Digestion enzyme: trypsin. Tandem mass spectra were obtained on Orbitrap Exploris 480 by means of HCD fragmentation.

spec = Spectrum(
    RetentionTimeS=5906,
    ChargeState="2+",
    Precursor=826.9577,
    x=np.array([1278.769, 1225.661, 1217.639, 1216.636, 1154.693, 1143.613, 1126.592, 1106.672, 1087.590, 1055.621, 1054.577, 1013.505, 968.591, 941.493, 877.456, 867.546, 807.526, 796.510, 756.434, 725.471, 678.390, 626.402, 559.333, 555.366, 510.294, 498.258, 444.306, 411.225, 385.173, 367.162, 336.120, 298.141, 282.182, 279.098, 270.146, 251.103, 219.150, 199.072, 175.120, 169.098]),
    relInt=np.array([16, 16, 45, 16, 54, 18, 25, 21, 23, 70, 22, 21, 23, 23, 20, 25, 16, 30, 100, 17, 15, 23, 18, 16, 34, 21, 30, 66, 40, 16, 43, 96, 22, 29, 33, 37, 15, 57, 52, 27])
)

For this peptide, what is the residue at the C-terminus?
Arginine, R.

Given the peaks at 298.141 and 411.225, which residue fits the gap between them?
The distance between the peaks is 113.084, which fits the residue mass of leucine or isoleucine (L/I), 113.084.

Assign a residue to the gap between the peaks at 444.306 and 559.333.
The interval measures 115.027 and matches aspartate (D), residue mass 115.027.

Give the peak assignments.
756.43 = y13^2 | 298.14 = b3 | 411.23 = b4 | 199.07 = b2 | 175.12 = y1 | 510.29 = b5 | 270.15 = a3 | 444.31 = y3 | 1126.59 = y9-NH3 | 1013.51 = y8-NH3 | 559.33 = y4 | 1143.61 = y9 | 1225.66 = y10-NH3 | 678.39 = y11^2

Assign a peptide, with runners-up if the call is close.
(+26.02)-DGVLVINIEDDRIR
Probability correct: 90%

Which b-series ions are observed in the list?
b2, b3, b4 and b5.

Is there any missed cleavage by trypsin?
Missed sites: 1, after R12.

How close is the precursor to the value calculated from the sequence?
The theoretical m/z is 826.9519, which gives an error of +7.0 ppm.